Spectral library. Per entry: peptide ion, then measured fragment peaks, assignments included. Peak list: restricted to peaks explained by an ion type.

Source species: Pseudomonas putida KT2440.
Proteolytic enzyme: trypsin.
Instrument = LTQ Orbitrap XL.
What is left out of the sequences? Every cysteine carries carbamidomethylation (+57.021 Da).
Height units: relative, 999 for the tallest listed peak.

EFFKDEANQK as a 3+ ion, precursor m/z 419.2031
[102.055, 64] a1,[120.081, 999] F immonium,[129.102, 726] y1-H2O
[147.112, 77] y1,[258.144, 74] y2-NH3,[276.171, 42] int. FK
[389.213, 84] y3,[408.196, 38] y7-NH3++,[416.711, 146] y7++
[460.253, 70] y4,[490.245, 98] y8++,[649.291, 61] b5-H2O
[704.321, 168] y6
Confidence: 99%

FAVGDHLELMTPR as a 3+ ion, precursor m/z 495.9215
[110.071, 150] H immonium,[120.080, 999] F immonium,[175.118, 30] y1
[191.117, 340] a2,[219.112, 177] b2,[272.172, 12] y2
[310.114, 55] int. GDH,[373.221, 12] y3,[498.768, 81] y8++
[504.259, 48] y4,[584.790, 109] y10++,[617.339, 77] y5
[634.325, 198] y11++,[669.842, 135] y12++,[746.384, 209] y6
[859.469, 131] y7
Confidence: 99%